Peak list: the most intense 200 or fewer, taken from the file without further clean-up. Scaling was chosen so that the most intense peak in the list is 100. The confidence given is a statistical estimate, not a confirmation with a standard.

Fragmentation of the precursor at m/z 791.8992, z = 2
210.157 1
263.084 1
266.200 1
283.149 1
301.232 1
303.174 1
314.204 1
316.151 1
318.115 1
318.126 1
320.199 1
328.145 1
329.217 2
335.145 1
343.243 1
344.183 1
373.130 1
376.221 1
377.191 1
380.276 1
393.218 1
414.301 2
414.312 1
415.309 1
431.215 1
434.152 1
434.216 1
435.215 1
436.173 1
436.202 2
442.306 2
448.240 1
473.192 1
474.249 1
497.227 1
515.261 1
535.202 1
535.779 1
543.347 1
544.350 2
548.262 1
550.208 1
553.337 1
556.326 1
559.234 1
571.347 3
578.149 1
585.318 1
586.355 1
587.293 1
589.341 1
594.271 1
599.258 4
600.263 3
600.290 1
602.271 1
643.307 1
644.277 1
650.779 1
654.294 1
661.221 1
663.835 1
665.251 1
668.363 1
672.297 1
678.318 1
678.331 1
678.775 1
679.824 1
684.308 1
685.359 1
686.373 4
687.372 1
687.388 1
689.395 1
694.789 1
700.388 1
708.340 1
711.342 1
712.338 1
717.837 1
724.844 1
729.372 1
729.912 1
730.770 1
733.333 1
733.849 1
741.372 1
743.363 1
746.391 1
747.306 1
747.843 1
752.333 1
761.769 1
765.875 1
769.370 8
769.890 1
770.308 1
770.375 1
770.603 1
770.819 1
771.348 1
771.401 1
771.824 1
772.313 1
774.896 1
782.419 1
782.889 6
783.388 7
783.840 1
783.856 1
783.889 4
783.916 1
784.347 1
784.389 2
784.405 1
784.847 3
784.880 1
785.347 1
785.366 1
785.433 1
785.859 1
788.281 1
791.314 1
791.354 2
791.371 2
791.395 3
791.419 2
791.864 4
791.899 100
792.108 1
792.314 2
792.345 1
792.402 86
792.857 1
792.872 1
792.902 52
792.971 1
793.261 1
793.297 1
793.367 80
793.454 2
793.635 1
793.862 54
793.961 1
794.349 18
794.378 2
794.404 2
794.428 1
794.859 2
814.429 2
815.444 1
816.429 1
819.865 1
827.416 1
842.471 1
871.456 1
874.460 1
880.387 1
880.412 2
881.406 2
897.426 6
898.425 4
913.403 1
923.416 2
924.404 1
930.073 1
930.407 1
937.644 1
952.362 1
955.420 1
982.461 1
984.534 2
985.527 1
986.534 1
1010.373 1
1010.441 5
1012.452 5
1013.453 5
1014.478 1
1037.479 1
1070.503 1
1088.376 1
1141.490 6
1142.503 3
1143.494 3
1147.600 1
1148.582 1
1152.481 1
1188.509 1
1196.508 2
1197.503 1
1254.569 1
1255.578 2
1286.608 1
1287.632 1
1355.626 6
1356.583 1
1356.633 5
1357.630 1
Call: KVTLEDQGLYTC[Carbamidomethyl]R (99%)
Modified residues: carbamidomethylation on C12
Elemental formula: C67H111N19O23S
Intensity explained: 32%
Bond coverage: 10 of 12
Neutral mass: 1581.784 Da
Stretches of unproven order: K1-V2, C12-R13
Peak annotations: 210.157 is b2-H2O, 318.126 is y2-NH3, 329.217 is b3, 335.145 is y2, 344.183 is int(TLE), 436.202 is y3, 442.306 is b4, 543.347 is a5, 553.337 is b5-H2O, 571.347 is b5, 599.258 is y4, 600.263 is y4 M+1, 668.363 is b6-H2O, 678.318 is y11^2, 686.373 is b6, 687.372 is b6 M+1, 712.338 is y5, 752.333 is y6-NH3, 769.370 is y6, 770.375 is y6 M+1, 782.889 is p-H2O^2, 783.388 is p-NH3^2, 783.889 is p-NH3^2 M+1, 784.389 is p-NH3^2 M+2, 791.899 is p^2, 814.429 is b7, 871.456 is b8, 880.412 is y7-NH3, 897.426 is y7, 898.425 is y7 M+1, 984.534 is b9, 1012.452 is y8, 1013.453 is y8 M+1, 1141.490 is y9, 1142.503 is y9 M+1, 1147.600 is b10, 1254.569 is y10, 1255.578 is y10 M+1, 1355.626 is y11, 1356.633 is y11 M+1, 1357.630 is y11 M+2

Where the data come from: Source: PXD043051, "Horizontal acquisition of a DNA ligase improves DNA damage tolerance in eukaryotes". Sample organism: Adineta vaga. Sample conditions: material: whole animal soluble protein extract. The proteins had been digested by trypsin. Tandem mass spectra were obtained on timsTOF Pro.